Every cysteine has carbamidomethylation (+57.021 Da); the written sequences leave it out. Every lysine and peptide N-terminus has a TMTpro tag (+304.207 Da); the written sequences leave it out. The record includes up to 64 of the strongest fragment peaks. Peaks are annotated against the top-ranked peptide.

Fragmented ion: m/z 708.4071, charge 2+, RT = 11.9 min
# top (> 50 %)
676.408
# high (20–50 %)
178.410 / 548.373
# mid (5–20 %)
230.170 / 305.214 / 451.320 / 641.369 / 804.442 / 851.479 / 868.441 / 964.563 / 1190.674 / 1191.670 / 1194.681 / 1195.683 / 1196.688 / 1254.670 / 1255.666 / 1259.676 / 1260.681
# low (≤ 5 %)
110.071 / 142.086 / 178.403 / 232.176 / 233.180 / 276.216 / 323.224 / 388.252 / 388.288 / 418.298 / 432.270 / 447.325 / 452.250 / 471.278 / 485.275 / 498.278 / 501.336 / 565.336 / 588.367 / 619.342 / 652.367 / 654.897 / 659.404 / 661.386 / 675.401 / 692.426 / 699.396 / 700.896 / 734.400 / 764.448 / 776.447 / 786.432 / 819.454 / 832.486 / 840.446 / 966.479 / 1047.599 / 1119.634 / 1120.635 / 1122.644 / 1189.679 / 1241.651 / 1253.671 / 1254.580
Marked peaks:
305.214  whole tag
451.320  y1
452.250  b1
501.336  b2-CH4SO
548.373  y2
565.336  b2
588.367  b3-CH4SO
652.367  b3
659.404  y3-H2O
675.401  b4-CH4SO
676.408  p-CH4SO++
699.396  p-H2O++
764.448  y4
804.442  b5-CH4SO
840.446  a5
851.479  y5
868.441  b5
964.563  y6
Peptide call: M(+15.99)LSSEPK 99%
Modified residues: oxidation on M1
Molecular formula: C49[13C]14H108N10[15N]4O19S
Error: +0.7 ppm
Bond coverage: 5 of 6
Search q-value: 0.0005
From protein: tRNA (adenine(58)-N(1))-methyltransferase non-catalytic subunit TRM6 (TRMT6, Q9UJA5)
Location: 274-280
Species: Homo sapiens
Measured neutral mass: 1414.800 Da
Order not shown by the fragments: S4-E5

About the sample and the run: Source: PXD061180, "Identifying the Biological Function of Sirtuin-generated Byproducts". The sample is from Homo sapiens. Conditions of this sample: strain: HCT116; material: cell lysate; extract: soluble fraction after 48-58 °C heat gradient; multiplexed treatments: water control, O-acetyl-ADP-ribose, ADP-ribose, nicotinamide, NAD, AMP (1 mM each). Proteolytic enzyme: trypsin. MS instrument: Orbitrap Fusion Lumos | fragmentation: HCD.